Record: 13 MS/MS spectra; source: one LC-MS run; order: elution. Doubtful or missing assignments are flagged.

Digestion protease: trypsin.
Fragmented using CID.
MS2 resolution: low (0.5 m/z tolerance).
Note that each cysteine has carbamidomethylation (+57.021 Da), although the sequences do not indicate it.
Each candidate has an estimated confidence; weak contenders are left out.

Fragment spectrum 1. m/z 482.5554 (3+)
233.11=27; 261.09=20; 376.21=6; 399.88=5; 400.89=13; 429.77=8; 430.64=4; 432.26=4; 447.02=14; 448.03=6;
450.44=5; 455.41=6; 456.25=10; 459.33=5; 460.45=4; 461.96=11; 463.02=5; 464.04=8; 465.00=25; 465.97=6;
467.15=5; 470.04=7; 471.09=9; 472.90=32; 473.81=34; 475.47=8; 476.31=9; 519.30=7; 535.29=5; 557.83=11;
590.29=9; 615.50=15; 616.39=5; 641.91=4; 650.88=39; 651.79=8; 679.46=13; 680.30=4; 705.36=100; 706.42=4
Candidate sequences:
* SGADVHTELCEAR with an M+1 precursor (99%)
Peak labels: parent-H2O+++ = 476.31; y4 = 535.29; y9++ = 557.83; y10++ = 615.50; y11++ = 650.88; y12++ = 679.46

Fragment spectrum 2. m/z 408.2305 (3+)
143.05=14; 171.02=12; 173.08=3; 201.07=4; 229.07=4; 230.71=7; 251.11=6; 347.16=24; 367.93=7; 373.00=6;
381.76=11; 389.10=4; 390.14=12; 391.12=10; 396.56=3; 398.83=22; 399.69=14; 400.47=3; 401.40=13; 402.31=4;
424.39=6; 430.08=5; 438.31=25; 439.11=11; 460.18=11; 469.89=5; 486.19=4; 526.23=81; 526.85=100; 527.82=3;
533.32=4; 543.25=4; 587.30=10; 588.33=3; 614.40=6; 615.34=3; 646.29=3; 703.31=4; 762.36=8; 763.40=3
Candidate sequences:
* GILHPPFLGDR with an M+1 precursor (99%)
Peak labels: a2 = 143.05; b2 = 171.02; y4++ = 230.71; y3 = 347.16; b7++ = 381.76; y7++ = 401.40; b8++ = 438.31; y4 = 460.18; y8++ = 469.89; y9++ = 526.23; b7 = 762.36; b7 iso1 = 763.40

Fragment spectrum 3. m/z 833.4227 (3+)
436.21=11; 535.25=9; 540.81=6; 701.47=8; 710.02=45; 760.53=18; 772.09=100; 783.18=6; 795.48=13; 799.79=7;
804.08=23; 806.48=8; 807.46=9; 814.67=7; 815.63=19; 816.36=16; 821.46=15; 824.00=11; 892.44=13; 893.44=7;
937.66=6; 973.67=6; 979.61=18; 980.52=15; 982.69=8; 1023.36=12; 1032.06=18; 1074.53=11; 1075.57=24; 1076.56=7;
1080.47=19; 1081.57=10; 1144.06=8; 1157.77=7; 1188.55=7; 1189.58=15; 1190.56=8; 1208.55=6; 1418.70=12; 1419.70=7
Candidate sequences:
* GHN[+0.9840]DVVTAIATPIDNSPFIVSSSR (75%)
Peak labels: y4 = 436.21; y5 = 535.25; b11++ = 540.81; y13++ = 710.02; y14++ or b15++ = 760.53; y7 = 795.48; b16++ = 804.08; y23+++ = 814.67; y8 = 892.44; y8 iso1 = 893.44; b19-H2O++ = 973.67; b19++ = 982.69; b20++ = 1032.06; b21++ or y10-H2O = 1075.57; b11 = 1080.47; b11 iso1 = 1081.57; y11 = 1208.55; y13 = 1418.70; y13 iso1 = 1419.70

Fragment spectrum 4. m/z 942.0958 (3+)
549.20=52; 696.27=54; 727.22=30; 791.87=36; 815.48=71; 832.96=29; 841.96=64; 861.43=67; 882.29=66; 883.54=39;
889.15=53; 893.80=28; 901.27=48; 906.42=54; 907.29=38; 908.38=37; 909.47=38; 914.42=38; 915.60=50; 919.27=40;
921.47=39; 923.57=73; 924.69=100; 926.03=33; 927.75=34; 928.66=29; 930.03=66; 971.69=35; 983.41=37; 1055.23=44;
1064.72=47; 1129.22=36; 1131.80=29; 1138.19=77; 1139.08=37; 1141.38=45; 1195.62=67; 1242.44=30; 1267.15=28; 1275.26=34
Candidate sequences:
* HIQDMLTGDSAVLAETGDSWFNCQK with an M+1 precursor (90%)
Peak labels: y4 = 549.20; y5 = 696.27; b14++ = 727.22; b15++ = 791.87; b16-H2O++ = 832.96; b16++ = 841.96; y6 = 882.29; b18++ = 927.75; b19++ = 971.69; b20++ = 1064.72; b21++ = 1138.19; y9 = 1141.38; y10 = 1242.44; b23++ = 1275.26

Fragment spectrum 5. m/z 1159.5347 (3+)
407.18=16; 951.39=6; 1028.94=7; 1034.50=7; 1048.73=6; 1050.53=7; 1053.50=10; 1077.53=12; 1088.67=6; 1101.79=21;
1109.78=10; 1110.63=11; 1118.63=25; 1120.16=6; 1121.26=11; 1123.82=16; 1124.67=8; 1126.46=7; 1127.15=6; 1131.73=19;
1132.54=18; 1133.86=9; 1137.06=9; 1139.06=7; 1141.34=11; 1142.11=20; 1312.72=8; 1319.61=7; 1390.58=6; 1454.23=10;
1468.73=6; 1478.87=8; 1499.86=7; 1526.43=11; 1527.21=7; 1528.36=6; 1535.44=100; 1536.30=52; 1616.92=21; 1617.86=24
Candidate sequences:
* IEAGAVDQSDGSFLDDAQQEEGYVLTCVAYPK with an M+1 precursor (60%)
Peak labels: y3 = 407.18; y8 = 951.39; y18-H2O++ = 1034.50; y9 = 1050.53; b25++ = 1319.61; b14 = 1390.58; b28++ = 1499.86; b29-H2O++ = 1526.43; b29++ = 1535.44; b30++ = 1616.92

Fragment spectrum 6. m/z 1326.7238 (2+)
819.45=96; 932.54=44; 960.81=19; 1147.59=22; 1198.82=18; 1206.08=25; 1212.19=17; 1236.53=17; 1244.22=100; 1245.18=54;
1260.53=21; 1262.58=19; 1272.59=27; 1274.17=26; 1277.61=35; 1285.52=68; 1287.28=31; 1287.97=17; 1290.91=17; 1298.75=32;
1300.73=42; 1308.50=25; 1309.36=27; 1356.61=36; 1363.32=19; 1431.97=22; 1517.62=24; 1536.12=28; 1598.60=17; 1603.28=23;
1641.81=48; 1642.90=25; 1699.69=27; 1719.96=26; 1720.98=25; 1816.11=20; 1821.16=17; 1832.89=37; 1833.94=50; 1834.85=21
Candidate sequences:
* ISTPEAQLGLPELTLGVIPGFGGTQR with an M+1 precursor (50%)
Peak labels: y8 = 819.45; y9 = 932.54; b12 = 1236.53; y16 = 1641.81; y16 iso1 = 1642.90; b17 = 1719.96; b17 iso1 = 1720.98; b18-NH3 = 1816.11

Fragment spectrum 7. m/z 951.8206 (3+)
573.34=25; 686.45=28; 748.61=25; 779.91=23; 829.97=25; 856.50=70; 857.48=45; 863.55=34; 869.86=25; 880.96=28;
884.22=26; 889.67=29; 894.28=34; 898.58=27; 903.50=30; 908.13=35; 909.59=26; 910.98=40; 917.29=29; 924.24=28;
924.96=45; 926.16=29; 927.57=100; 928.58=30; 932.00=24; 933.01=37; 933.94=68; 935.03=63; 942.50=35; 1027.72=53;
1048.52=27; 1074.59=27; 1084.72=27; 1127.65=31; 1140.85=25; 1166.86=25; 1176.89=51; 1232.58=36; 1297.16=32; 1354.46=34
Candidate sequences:
* KAPYEDSSGIFWDNDSLAGLLALELK with an M+1 precursor (85%)
Peak labels: y5 = 573.34; y6 = 686.45; b13++ = 748.61; y8 = 856.50; y8 iso1 = 857.48; b15++ = 863.55; y9-H2O = 909.59; b9-H2O = 917.29; y9 = 927.57; y9 iso1 = 928.58; b19++ = 1027.72; b10 = 1048.52; y11 = 1127.65; b21++ = 1140.85; b23++ = 1232.58; b24++ = 1297.16

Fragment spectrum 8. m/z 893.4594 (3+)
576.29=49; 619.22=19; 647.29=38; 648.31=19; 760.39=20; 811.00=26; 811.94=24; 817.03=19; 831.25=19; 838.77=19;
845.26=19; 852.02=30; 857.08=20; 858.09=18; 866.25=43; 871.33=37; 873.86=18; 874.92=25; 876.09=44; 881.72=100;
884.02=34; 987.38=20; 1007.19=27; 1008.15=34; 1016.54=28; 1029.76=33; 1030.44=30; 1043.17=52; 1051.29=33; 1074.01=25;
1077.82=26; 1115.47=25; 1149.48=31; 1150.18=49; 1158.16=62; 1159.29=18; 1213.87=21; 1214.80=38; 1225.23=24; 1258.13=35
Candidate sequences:
* IVM[+15.9949]DGSPETPLEYIQVQIANVESK with an M+2 precursor (65%)
Peak labels: y5 = 576.29; b6 = 619.22; y6 = 647.29; y6 iso1 = 648.31; y7 = 760.39; b8 = 845.26; y15-H2O++ = 857.08; y15++ = 866.25; y9 = 987.38; y18++ = 1029.76; b19++ = 1051.29; y10 = 1115.47

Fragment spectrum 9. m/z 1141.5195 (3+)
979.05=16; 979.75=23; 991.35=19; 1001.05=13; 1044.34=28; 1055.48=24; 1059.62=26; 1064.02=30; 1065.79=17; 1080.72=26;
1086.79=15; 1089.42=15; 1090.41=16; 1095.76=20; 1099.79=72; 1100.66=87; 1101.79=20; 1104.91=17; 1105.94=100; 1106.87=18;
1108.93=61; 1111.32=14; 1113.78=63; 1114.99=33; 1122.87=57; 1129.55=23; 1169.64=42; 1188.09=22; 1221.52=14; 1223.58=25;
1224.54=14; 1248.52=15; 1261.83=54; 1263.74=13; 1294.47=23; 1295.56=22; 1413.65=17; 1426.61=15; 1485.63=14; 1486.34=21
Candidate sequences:
* FGPYFCQPIIAGLGQDDEPFICTMDCIGAK with an M+2 precursor (60%)
Peak labels: y17++ = 979.05; y9 = 1055.48; y19++ = 1064.02; y20++ = 1099.79; b10 = 1223.58; b10 iso1 = 1224.54; b22++ = 1263.74; b11 = 1294.47; b11 iso1 = 1295.56

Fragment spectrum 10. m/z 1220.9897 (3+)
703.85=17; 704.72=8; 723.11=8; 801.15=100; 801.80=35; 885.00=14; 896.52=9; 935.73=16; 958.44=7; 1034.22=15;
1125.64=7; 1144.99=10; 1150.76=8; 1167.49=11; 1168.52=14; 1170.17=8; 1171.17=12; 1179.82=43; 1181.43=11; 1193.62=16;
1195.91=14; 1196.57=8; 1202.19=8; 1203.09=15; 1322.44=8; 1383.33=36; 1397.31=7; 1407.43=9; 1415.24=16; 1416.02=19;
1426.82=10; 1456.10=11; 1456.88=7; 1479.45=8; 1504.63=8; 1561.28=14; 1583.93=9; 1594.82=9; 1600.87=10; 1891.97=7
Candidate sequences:
* SSPAPVLPFPPPMYLPVTPAPPPPSPAIQEVEAIR with an M+1 precursor (90%)
Peak labels: y13++ = 703.85; y15++ = 801.15; y17++ = 885.00; b9 = 896.52; y18++ = 935.73; y10 = 1125.64; y27++ = 1456.10; y28++ = 1504.63; y29++ = 1561.28; y15-NH3 = 1583.93; b15 = 1594.82; y15 = 1600.87; b18 = 1891.97

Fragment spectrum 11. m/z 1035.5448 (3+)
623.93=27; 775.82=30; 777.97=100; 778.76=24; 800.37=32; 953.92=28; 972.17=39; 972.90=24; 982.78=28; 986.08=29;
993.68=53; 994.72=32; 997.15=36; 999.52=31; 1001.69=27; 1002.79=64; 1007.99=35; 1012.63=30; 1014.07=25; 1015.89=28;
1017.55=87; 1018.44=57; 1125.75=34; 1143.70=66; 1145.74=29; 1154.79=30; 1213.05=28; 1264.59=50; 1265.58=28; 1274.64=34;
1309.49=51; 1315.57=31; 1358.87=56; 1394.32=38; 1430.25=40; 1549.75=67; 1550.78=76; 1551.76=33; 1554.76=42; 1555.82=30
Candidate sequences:
* IPVINPATEDTIGDIPAATAEDVELAVAAAR with an M+1 precursor (60%)
Peak labels: b15++ = 775.82; y16++ = 777.97; y8 = 800.37; b20-H2O++ = 972.17; b23-H2O++ or y11 = 1143.70; b12 = 1264.59; b12 iso1 = 1265.58; b26++ = 1309.49; y13 = 1315.57; b27++ = 1358.87; b28++ = 1394.32; b15 = 1549.75; b15 iso1 = 1550.78; y16 = 1554.76; y16 iso1 = 1555.82

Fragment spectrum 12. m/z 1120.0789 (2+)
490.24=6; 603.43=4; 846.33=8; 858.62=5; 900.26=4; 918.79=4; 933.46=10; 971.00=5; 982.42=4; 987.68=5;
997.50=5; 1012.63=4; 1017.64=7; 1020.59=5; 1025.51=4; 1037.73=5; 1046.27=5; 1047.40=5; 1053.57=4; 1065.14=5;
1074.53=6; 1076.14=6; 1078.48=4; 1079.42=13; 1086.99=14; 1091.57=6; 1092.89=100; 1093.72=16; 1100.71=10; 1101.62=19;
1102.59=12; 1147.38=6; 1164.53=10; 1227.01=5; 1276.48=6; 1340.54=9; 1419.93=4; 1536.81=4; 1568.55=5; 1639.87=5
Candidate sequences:
* TLSVSDVFLETLSNELDLSR with an M+1 precursor (90%)
Peak labels: y4 = 490.24; y7 = 846.33; y8 = 933.46; y18++ = 1012.63; y9 = 1046.27; b10 = 1091.57; y10 = 1147.38; a11 = 1164.53; y11 = 1276.48; y13 = 1536.81

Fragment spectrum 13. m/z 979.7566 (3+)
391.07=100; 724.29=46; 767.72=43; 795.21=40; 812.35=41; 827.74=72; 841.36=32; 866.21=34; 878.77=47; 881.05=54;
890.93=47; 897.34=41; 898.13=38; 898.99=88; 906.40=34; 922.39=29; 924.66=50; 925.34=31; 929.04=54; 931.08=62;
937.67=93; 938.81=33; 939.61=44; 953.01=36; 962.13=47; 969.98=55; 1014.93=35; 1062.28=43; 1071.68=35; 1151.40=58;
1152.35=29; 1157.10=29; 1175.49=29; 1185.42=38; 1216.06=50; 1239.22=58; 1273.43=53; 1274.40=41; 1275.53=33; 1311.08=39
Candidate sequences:
* DEEEDMEALLDTYVMGIGEADAFSER with an M+2 precursor (90%)
Peak labels: y3 = 391.07; y6 = 724.29; y7 = 795.21; b14++ = 827.74; y16++ = 881.05; y17++ = 937.67; b9 = 1062.28; y11 = 1151.40; y11 iso1 = 1152.35; b10 = 1175.49; b23++ = 1273.43